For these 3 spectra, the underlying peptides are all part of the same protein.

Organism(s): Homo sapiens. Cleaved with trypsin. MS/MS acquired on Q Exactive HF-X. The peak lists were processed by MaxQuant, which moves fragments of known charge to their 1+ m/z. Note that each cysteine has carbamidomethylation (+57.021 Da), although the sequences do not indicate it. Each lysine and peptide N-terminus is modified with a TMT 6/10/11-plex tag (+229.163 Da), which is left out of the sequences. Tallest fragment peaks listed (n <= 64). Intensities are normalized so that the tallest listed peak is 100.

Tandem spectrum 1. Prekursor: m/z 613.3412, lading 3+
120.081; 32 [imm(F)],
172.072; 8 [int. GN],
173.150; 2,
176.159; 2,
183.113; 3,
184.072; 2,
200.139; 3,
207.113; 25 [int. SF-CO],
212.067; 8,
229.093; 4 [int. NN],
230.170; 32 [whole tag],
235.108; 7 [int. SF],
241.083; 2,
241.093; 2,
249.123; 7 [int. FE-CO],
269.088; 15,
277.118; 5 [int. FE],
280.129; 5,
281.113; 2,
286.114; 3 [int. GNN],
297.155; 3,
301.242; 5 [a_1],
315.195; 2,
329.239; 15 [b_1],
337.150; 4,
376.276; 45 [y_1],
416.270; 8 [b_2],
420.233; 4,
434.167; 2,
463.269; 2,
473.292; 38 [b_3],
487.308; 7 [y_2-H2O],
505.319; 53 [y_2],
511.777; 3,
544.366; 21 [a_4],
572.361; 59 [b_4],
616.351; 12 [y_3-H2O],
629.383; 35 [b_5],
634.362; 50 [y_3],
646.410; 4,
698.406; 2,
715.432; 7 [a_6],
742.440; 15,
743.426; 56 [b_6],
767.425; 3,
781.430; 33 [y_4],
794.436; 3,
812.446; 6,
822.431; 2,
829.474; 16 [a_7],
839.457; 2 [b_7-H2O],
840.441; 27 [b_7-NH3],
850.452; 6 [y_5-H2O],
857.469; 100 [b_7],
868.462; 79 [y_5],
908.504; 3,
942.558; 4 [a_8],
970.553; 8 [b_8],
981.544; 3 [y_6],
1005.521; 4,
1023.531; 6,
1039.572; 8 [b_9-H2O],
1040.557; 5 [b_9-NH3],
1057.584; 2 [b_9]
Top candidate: VSGVGNNISFEEK
Certainty: 0.99

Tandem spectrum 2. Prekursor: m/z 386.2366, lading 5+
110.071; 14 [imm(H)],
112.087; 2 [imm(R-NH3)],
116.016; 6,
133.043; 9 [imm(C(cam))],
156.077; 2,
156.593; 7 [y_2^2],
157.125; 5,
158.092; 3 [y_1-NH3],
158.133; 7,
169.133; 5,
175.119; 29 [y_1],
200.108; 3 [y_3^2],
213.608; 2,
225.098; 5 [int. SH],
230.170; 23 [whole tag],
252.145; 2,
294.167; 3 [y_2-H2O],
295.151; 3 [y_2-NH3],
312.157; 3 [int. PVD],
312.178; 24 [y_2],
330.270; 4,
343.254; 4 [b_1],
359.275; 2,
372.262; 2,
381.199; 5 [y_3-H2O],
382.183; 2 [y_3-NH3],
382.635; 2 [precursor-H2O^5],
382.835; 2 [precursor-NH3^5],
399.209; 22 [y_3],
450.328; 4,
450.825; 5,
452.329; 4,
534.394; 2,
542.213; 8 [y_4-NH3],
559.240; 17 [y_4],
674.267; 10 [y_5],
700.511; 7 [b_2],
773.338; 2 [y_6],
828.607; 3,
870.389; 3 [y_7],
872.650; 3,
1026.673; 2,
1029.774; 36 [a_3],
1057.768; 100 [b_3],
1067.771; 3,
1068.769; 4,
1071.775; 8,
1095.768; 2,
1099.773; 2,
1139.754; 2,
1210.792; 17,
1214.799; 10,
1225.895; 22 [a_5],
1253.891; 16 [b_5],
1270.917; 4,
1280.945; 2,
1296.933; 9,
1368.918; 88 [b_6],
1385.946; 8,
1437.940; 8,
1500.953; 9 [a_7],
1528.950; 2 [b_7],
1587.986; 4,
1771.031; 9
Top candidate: IKKPVDCSHR
Certainty: 0.99

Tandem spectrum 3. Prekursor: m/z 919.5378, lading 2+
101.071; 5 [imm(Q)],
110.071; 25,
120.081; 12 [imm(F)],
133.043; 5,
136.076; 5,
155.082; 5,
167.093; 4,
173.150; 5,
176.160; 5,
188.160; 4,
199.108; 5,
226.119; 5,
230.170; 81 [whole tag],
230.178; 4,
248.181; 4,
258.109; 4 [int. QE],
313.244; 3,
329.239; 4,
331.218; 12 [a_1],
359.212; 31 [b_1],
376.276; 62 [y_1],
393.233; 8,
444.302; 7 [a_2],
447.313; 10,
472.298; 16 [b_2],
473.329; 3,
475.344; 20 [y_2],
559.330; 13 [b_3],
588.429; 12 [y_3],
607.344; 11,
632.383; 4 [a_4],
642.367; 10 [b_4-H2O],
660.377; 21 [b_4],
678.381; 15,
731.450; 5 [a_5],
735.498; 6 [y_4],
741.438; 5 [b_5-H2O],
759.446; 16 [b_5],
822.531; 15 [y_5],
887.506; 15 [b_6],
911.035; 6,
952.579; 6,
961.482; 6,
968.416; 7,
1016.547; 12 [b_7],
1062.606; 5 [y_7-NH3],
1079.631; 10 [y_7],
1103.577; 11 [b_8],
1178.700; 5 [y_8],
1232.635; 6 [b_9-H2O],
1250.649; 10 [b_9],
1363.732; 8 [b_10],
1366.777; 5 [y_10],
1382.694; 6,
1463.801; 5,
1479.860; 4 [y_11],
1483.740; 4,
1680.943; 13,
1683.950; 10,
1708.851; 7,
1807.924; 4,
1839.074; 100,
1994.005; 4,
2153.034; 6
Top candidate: ELSTVQESFLVK
Certainty: 0.99

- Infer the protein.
  Alpha-2-macroglobulin-like protein 1 (A2ML1, A8K2U0).

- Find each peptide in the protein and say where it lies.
  VSGVGNNISFEEK (98-110), ELSTVQESFLVK (228-239), IKKPVDCSHR (688-697).

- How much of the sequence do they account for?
  Covered: 35 of 1454 residues = 2%.